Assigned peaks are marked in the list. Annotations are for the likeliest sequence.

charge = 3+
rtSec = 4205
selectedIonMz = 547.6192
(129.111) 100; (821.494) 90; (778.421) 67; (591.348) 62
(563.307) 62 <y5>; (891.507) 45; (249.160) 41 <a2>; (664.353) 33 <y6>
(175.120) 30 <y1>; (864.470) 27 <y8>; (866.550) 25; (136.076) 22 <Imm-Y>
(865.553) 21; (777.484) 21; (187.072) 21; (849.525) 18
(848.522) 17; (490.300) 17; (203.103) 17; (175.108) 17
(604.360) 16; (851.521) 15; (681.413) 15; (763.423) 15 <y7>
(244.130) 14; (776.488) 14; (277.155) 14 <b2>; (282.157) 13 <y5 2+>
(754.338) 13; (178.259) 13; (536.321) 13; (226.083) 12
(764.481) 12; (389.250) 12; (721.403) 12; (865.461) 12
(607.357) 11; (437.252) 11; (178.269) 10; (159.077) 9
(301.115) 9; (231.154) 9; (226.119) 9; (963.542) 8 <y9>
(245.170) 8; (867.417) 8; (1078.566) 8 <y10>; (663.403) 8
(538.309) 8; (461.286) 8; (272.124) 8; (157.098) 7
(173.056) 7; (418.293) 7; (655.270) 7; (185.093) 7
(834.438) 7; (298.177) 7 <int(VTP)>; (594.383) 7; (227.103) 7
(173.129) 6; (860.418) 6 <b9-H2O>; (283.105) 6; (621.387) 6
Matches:
1. IYAGSADVTVTPGPHR | 99%
Elemental formula: C72H113N21O23; Theoretical neutral mass: 1639.8318 Da; Precursor mass error: +2.4 ppm; Bond coverage: 8 of 15; Protein: Hypothetical conserved protein (RHE_CH00885, Q2KBU0); Location: 106-121; Protein's organism: Rhizobium etli

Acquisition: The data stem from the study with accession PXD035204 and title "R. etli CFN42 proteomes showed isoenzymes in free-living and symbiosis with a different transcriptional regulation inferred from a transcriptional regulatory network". The specimen is from Rhizobium etli CFN 42. The enzyme used for digestion was trypsin. The peptide ions were fragmented by HCD; the mass spectrometer was LTQ.